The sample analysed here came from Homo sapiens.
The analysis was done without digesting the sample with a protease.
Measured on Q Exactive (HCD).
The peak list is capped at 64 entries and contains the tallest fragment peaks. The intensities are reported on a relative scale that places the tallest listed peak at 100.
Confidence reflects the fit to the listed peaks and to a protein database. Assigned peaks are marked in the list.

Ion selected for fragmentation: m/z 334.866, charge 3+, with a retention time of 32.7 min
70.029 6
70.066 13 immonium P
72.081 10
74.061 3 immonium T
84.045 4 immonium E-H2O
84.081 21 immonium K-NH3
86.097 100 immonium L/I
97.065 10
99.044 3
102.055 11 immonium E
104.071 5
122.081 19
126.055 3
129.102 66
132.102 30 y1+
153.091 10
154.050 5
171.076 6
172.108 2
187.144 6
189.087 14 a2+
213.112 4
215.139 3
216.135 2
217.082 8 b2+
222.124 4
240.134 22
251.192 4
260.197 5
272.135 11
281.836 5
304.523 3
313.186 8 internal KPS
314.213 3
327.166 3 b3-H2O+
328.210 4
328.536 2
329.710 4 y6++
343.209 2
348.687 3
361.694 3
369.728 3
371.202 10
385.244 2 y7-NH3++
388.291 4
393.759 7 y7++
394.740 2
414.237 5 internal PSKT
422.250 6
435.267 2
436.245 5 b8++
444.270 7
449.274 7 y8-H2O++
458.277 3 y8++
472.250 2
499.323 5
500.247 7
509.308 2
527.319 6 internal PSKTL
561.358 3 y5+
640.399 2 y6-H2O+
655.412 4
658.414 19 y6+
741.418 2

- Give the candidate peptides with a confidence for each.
  SEKPSKTLL (confidence 99%)

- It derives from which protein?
  Zinc finger RNA-binding protein (ZFR, Q96KR1), residues 813 to 821.